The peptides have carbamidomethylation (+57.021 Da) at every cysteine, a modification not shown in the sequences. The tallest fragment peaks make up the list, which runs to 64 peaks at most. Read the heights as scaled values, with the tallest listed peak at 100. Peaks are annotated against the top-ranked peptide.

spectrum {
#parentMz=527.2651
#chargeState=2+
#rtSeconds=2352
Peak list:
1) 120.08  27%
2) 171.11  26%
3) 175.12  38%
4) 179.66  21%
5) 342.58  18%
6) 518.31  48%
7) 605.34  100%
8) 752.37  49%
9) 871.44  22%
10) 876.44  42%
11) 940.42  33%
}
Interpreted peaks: 120.08 [imm(F)] | 171.11 [b2] | 175.12 [y1] | 518.31 [y4] | 605.34 [y5] | 752.37 [y6] | 940.42 [y8]
Assignment: LGMM(ox)SPFVR (98%)
Elemental formula: C46H76N12O12S2; Calculated monoisotopic mass: 1052.5147 Da; Error: +0.9 ppm; Measured neutral mass: 1052.516 Da

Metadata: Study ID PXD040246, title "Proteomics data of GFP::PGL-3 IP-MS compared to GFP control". The sample material stems from Caenorhabditis elegans. Conditions of this sample: material: embryos; treatment: heat stress (26 °C); extract: GFP-Trap immunoprecipitation. Protein cleavage by trypsin. Mass spectrometer Orbitrap Exploris 480, fragmentation HCD.